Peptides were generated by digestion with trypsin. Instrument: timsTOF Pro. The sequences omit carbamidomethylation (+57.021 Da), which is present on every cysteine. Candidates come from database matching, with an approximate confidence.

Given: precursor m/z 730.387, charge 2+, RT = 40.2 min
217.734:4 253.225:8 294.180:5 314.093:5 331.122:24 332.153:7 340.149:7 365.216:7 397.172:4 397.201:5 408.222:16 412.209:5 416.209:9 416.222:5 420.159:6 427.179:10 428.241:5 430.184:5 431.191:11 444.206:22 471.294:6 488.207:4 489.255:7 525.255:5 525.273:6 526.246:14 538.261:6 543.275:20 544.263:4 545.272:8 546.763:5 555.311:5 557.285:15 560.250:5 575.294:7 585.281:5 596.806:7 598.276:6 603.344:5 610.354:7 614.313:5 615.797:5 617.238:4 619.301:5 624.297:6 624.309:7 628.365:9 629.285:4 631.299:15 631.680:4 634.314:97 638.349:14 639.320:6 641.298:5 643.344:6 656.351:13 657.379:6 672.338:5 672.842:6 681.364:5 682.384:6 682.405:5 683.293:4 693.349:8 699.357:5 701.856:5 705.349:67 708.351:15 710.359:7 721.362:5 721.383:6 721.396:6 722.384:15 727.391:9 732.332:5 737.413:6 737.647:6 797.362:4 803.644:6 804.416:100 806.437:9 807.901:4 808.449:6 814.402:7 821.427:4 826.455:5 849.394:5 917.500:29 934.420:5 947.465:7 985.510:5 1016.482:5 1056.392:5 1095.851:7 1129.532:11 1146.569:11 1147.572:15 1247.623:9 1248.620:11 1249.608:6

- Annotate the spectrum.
  y7 at 804.416, y5 at 634.314, y6 at 705.349, y8 at 917.500, int TND at 331.122, int LTND at 444.206, b5 at 543.275, y3 at 408.222, y10 isotope at 1147.572, b6-H2O at 638.349, b5-NH3 at 526.246, b6 at 656.351, y10 at 1146.569, y11 isotope at 1248.620, y10-NH3 at 1129.532, a6 at 628.365, y11 at 1247.623, y11++ at 624.309, b6-NH3 at 639.320, precursor-H2O++ at 721.383, b5-H2O at 525.273, b7-H2O at 737.413, b8-H2O at 808.449, y12-NH3++ isotope at 672.842, y2 at 294.180, y12-NH3++ at 672.338, b8 at 826.455, b4 at 428.241, y11-NH3++ at 615.797, int PENF at 488.207

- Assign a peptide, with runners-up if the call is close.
  - VLTNDIVAPENFK | 0.99

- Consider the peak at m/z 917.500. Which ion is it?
  The signal at m/z 917.500 corresponds to y8, namely the last 8 residues (IVAPENFK), charge 1+.

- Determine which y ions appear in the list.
  y2, y3, y5, y6, y7, y8, y10 and y11.

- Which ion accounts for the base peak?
  m/z 804.416 is due to y7, that is, the last 7 residues (VAPENFK), charge 1+.